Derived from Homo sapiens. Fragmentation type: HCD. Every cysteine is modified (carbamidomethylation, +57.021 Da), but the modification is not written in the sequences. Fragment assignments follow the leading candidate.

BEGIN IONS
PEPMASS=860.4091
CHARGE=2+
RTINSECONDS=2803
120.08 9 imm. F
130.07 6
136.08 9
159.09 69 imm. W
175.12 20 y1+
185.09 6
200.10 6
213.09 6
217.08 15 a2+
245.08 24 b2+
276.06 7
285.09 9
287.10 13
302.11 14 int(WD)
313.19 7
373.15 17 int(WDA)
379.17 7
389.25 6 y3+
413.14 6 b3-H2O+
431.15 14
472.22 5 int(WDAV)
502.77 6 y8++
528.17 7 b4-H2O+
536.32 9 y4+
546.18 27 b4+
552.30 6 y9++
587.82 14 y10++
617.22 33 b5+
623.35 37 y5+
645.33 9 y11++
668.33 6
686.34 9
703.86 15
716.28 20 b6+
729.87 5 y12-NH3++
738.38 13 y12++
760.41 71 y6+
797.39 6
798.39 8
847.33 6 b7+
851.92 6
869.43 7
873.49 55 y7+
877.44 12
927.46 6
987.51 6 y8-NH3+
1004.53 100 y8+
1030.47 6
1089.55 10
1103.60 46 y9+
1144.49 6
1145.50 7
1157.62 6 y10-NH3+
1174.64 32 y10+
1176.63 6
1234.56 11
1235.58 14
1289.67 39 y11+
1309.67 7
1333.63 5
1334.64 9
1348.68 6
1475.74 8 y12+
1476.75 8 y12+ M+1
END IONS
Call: DEWDAVMLHSFTLR (99%)
Modifications: none | Molecular formula: C77H114N20O23S | Calculated mass: 1718.8086 Da | Mass error: -2.9 ppm | From protein: Pre-mRNA-processing factor 19 (PRPF19, Q9UMS4) | Location: 80-93 | Observed mass: 1718.804 Da